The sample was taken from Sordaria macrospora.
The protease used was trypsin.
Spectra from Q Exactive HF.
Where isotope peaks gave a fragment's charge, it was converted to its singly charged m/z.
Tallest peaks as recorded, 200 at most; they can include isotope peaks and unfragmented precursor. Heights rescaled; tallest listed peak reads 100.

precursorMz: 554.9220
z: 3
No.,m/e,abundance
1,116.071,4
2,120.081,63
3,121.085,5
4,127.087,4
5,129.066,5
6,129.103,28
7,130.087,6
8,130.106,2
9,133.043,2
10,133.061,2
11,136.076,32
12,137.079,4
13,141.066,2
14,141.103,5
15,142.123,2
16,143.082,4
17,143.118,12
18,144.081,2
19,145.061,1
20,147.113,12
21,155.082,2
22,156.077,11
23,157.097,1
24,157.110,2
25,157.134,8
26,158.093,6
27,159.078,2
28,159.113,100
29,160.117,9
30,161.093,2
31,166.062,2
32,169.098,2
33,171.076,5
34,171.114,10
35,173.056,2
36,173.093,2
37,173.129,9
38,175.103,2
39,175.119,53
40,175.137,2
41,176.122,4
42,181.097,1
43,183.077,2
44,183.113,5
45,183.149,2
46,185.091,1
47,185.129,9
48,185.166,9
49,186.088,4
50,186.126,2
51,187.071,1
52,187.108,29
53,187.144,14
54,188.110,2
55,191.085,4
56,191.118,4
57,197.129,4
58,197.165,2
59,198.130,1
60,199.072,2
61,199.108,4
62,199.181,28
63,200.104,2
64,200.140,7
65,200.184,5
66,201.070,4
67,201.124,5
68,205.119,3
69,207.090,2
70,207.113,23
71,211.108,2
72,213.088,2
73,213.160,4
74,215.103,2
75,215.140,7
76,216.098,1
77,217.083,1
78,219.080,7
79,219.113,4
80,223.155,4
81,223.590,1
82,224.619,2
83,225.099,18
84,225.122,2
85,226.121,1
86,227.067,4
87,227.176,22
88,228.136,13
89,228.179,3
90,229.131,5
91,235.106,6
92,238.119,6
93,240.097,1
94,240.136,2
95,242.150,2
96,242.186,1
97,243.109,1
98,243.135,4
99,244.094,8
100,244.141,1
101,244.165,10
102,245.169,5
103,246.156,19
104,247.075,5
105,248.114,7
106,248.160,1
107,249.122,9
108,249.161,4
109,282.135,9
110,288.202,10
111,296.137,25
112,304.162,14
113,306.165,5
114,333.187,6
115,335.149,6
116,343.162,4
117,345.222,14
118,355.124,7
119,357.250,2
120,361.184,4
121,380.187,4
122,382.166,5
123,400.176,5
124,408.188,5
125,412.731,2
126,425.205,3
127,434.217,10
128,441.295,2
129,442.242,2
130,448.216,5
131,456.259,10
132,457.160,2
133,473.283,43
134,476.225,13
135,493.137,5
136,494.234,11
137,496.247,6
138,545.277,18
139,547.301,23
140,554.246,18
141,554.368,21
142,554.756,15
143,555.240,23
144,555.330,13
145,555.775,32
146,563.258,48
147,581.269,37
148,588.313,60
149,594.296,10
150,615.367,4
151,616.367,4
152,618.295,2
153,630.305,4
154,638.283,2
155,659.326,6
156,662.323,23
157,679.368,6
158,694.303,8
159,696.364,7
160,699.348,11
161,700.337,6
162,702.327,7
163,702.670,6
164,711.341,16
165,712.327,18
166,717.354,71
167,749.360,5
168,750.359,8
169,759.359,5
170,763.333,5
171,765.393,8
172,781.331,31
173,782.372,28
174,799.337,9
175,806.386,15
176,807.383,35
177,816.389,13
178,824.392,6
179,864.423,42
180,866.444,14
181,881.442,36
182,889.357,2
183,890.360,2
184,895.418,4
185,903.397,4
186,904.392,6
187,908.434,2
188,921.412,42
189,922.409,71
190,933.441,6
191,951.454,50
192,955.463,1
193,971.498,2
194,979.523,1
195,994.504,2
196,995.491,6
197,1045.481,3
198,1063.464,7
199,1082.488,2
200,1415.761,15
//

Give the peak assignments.
120.081  imm. F
121.085  imm. F+i
157.110  y1-H2O
158.093  y1-NH3
175.119  y1
176.122  y1+i
207.090  b2-H2O
225.099  b2
229.131  y2-NH3
246.156  y2
282.135  b6-H2O(2+)
296.137  b3
343.162  int DQV
345.222  y3
400.176  b8(2+)
456.259  y4-NH3
473.283  y4
476.225  y8(2+)
494.234  b5
563.258  b6-H2O
581.269  b6
588.313  y5
694.303  b7-H2O
699.348  y6-H2O
717.354  y6
781.331  b8-H2O
799.337  b8
864.423  y7
933.441  y8-H2O
951.454  y8
1082.488  y9

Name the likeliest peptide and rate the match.
1. HSAPTSMSFEDQVAR (99%)

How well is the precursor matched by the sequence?
m/z calculated: 554.9229. Resulting error: -1.6 ppm.

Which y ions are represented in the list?
y1, y2, y3, y4, y5, y6, y7, y8 and y9.